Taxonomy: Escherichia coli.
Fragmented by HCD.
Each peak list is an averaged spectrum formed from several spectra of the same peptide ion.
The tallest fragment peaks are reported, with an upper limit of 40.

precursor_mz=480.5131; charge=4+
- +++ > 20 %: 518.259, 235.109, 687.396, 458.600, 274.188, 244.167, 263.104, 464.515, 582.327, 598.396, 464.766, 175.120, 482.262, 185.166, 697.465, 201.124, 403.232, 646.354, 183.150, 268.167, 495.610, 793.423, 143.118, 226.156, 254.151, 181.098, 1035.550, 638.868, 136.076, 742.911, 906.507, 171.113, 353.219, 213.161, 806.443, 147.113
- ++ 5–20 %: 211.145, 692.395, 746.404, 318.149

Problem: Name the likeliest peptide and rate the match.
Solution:
#1 M(ox)GLVEPLKELFKDEVR, probability 0.99

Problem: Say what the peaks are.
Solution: int. GL-CO at 143.12, int. GL at 171.11, y1+ at 175.12, int. PL-CO at 183.15, int. LV-CO at 185.17, int. PL at 211.15, int. LV at 213.16, b3-CH4SO+ at 254.15, y2+ at 274.19, b3+ at 318.15, b4-CH4SO+ at 353.22, y3+ at 403.23, y11+++ at 458.60, parent-CH4SO++++ at 464.52, parent-CH4SO++++ M+1 at 464.77, b5-CH4SO+ at 482.26, y4+ at 518.26, y9++ at 582.33, y10++ at 638.87, y5+ at 646.35, y11++ at 687.40, b12-H2O++ at 692.40, y12-H2O++ at 742.91, y6+ at 793.42, y7+ at 906.51, y8+ at 1035.55

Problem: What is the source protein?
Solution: GMP synthase [glutamine-hydrolyzing] (guaA, P04079), residues 370 to 385.